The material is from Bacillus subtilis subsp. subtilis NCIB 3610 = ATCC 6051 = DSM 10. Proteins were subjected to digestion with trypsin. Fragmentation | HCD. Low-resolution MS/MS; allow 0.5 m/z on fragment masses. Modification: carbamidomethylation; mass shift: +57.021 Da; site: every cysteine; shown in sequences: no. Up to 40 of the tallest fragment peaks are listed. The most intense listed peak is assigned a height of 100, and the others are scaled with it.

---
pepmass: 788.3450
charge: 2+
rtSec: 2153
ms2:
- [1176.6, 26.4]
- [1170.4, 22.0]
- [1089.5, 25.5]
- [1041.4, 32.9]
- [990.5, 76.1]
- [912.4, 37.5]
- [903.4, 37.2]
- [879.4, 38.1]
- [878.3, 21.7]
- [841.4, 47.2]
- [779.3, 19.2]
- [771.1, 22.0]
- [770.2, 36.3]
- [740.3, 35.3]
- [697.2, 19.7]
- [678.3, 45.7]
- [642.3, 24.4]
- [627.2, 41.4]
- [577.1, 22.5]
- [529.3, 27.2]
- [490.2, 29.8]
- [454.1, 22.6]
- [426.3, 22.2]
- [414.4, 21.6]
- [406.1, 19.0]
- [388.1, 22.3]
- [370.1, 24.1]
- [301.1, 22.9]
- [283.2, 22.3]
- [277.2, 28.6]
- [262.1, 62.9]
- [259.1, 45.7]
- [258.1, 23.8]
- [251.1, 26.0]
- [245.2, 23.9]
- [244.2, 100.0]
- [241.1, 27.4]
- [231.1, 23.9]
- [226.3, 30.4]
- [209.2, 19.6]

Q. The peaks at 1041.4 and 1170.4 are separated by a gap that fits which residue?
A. gap=129.0; residue=glutamate (E); residue mass=129.0

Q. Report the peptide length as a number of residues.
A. Residue count: 13.

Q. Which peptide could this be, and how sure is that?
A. EEFEEAYTSLDSR
Conf.: 0.99
Lower-ranked matches: none close

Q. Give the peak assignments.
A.
* 262.1 = y2
* 841.4 = y7
* 259.1 = b2
* 678.3 = y6
* 912.4 = y8
* 1041.4 = y9
* 490.2 = y4
* 241.1 = b2-H2O
* 231.1 = a2
* 577.1 = y5
* 388.1 = b3-H2O
* 1170.4 = y10
* 779.3 = precursor-H2O++
* 406.1 = b3

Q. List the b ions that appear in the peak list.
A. b2 and b3.

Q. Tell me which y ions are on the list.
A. y2, y4, y5, y6, y7, y8, y9 and y10.

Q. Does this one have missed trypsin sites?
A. There are none.